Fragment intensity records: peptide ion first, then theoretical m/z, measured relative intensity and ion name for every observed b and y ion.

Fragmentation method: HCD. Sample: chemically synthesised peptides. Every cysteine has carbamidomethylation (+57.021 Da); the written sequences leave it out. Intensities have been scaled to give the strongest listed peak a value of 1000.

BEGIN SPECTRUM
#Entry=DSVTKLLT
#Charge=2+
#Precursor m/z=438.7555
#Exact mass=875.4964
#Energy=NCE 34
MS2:
120.0655: 1000 = y1
203.0663: 701 = b2
233.1496: 141 = y2
288.1918: 10 = y5++
302.1347: 71 = b3
322.6843: 7 = b6++
337.7260: 78 = y6++
346.2336: 45 = y3
403.1823: 225 = b4
474.3286: 281 = y4
531.2773: 107 = b5
575.3763: 958 = y5
644.3614: 441 = b6
674.4447: 200 = y6
757.4454: 103 = b7
761.4767: 9 = y7
END SPECTRUM

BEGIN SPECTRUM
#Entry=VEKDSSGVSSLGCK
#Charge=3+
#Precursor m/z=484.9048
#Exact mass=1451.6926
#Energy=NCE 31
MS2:
147.1128: 214 = y1
229.1183: 88 = b2
282.6441: 25 = y5++
307.1435: 105 = y2
326.1602: 104 = y6++
352.1665: 39 = b7++
364.1649: 509 = y3
401.7007: 22 = b8++
445.2167: 40 = b9++
447.7211: 16 = y9++
472.2402: 48 = b4
477.2490: 380 = y4
559.2722: 23 = b5
564.2810: 435 = y5
612.7981: 110 = y12++
646.3043: 39 = b6
651.3130: 1000 = y6
677.3194: 81 = y13++
703.3257: 408 = b7
750.3815: 40 = y7
802.3941: 90 = b8
807.4029: 33 = y8
894.4349: 19 = y9
END SPECTRUM

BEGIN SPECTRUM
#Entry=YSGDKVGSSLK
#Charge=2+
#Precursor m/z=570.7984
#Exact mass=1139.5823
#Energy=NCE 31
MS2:
147.1128: 402 = y1
251.1026: 243 = b2
260.1969: 74 = y2
423.1510: 141 = b4
445.7507: 397 = y9++
489.2667: 1000 = y10++
491.2824: 267 = y5
551.2460: 88 = b5
590.3508: 235 = y6
650.3144: 148 = b6
707.3359: 54 = b7
718.4457: 150 = y7
794.3679: 43 = b8
833.4727: 76 = y8
881.4000: 110 = b9
890.4942: 466 = y9
977.5262: 275 = y10
994.4840: 97 = b10
END SPECTRUM

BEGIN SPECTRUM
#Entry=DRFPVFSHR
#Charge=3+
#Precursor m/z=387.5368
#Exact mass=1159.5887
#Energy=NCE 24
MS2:
156.5926: 24 = y2++
175.1190: 94 = y1
200.1086: 59 = y3++
210.1055: 25 = b3++
258.6319: 129 = b4++
272.1353: 61 = b2
273.6428: 148 = y4++
308.1661: 10 = b5++
312.1779: 92 = y2
371.7034: 12 = y6++
381.7003: 4 = b6++
399.2099: 512 = y3
419.2037: 1000 = b3
425.2163: 2 = b7++
445.2376: 3 = y7++
493.7458: 2 = b8++
516.2565: 19 = b4
546.2783: 834 = y4
615.3250: 410 = b5
645.3467: 44 = y5
762.3933: 32 = b6
849.4254: 8 = b7
END SPECTRUM

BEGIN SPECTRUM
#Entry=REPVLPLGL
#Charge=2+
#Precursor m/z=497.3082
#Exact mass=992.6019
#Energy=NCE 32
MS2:
132.1019: 105 = y1
189.1234: 194 = y2
286.1510: 23 = b2
298.1818: 23 = b5++
302.2074: 27 = y3
346.7081: 76 = b6++
383.2037: 5 = b3
399.2602: 184 = y4
431.7609: 6 = b8++
482.2722: 156 = b4
512.3442: 12 = y5
595.3562: 1000 = b5
692.4090: 13 = b6
805.4930: 242 = b7
862.5145: 137 = b8
END SPECTRUM

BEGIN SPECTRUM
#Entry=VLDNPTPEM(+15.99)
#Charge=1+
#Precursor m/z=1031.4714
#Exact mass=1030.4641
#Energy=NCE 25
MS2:
166.0532: 21 = y1
213.1598: 15 = b2
295.0958: 12 = y2
328.1867: 10 = b3
392.1486: 1000 = y3
442.2296: 138 = b4
493.1963: 24 = y4
539.2824: 50 = b5
590.2490: 573 = y5
640.3301: 521 = b6
704.2920: 113 = y6
737.3828: 9 = b7
819.3189: 40 = y7
866.4254: 95 = b8
932.4030: 13 = y8
END SPECTRUM

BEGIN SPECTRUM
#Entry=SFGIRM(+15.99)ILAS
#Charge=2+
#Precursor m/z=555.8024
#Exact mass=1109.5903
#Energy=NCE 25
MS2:
106.0499: 162 = y1
177.0870: 547 = y2
235.1077: 216 = b2
290.1711: 59 = y3
292.1292: 76 = b3
354.6785: 63 = b6++
405.2133: 12 = b4
411.2206: 537 = b7++
438.7522: 18 = y8++
467.7626: 402 = b8++
503.2811: 266 = b9++
561.3143: 38 = b5
706.3916: 115 = y6
708.3497: 123 = b6
821.4338: 810 = b7
876.4971: 469 = y8
934.5179: 1000 = b8
1005.5550: 191 = b9
END SPECTRUM

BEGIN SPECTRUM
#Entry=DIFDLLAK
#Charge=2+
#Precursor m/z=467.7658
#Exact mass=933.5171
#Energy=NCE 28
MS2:
147.1128: 45 = y1
218.1499: 51 = y2
229.1183: 186 = b2
331.2340: 48 = y3
353.7103: 63 = y6++
376.1867: 94 = b3
444.3181: 52 = y4
559.3450: 138 = y5
706.4134: 1000 = y6
END SPECTRUM

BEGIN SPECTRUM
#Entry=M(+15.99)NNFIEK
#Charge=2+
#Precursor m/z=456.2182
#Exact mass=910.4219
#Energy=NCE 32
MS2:
147.1128: 1000 = y1
262.0856: 324 = b2
276.1554: 854 = y2
376.1285: 147 = b3
389.2395: 444 = y3
523.1970: 336 = b4
536.3079: 434 = y4
636.2810: 30 = b5
650.3508: 425 = y5
764.3937: 330 = y6
END SPECTRUM

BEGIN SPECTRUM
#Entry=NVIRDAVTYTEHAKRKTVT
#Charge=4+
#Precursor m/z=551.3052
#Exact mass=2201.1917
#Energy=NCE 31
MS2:
110.0706: 107 = immonium H
120.0655: 76 = y1
214.1186: 122 = b2
219.1339: 9 = y2
299.6690: 16 = b5++
335.1876: 66 = b6++
384.7218: 7 = b7++
390.8912: 17 = y10+++
402.2585: 15 = y7++
435.2456: 22 = b8++
445.2456: 47 = y11+++
448.2766: 11 = y4
470.7880: 97 = y8++
478.9282: 103 = y12+++
511.9510: 25 = y13+++
516.7773: 28 = b9++
535.3093: 72 = y9++
585.8331: 313 = y10++
598.3307: 30 = b5
604.3777: 18 = y5
626.0060: 51 = y16+++
628.3464: 17 = b16+++
663.7007: 1000 = y17+++
667.3647: 428 = y11++
669.3679: 248 = b6
696.7235: 121 = y18+++
717.8886: 697 = y12++
732.4727: 21 = y6
767.4229: 75 = y13++
768.4363: 130 = b7
803.5098: 31 = y7
869.4839: 22 = b8
940.5687: 17 = y8
END SPECTRUM

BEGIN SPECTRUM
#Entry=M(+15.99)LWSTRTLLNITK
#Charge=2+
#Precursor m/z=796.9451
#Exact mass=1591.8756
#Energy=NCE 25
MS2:
147.1128: 352 = y1
248.1605: 1000 = y2
261.1267: 201 = b2
361.2445: 268 = y3
447.2061: 129 = b3
475.2875: 357 = y4
503.2629: 51 = b8++
559.8050: 118 = b9++
588.3715: 127 = y5
616.8264: 717 = b10++
666.8853: 155 = y11++
673.3685: 327 = b11++
723.4274: 45 = y12++
723.8923: 374 = b12++
791.3868: 74 = b6
802.5033: 33 = y7
892.4346: 60 = b7
1005.5186: 163 = b8
1059.6521: 52 = y9
1118.6027: 318 = b9
1146.6841: 138 = y10
1232.6456: 353 = b10
1332.7634: 113 = y11
1345.7296: 443 = b11
1446.7773: 233 = b12
END SPECTRUM

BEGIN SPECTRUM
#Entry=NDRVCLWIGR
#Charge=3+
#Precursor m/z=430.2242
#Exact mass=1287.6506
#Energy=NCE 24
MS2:
175.1190: 81 = y1
230.0771: 15 = b2
232.1404: 347 = y2
266.1555: 97 = y4++
323.1423: 124 = b5++
345.2245: 1000 = y3
379.6843: 28 = b6++
386.1783: 61 = b3
472.7240: 67 = b7++
485.2467: 132 = b4
530.2977: 129 = y8++
531.3038: 921 = y4
587.8111: 417 = y9++
644.3879: 219 = y5
645.2773: 352 = b5
758.3614: 441 = b6
804.4185: 49 = y6
944.4407: 83 = b7
END SPECTRUM

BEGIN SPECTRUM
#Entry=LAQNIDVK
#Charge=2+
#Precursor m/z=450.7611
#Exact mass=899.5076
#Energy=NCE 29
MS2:
147.1128: 228 = y1
185.1284: 523 = b2
246.1812: 671 = y2
313.1870: 72 = b3
358.7005: 95 = y6++
361.2082: 275 = y3
394.2191: 58 = y7++
427.2299: 77 = b4
474.2922: 152 = y4
540.3140: 27 = b5
588.3351: 476 = y5
655.3409: 33 = b6
716.3937: 842 = y6
787.4308: 1000 = y7
END SPECTRUM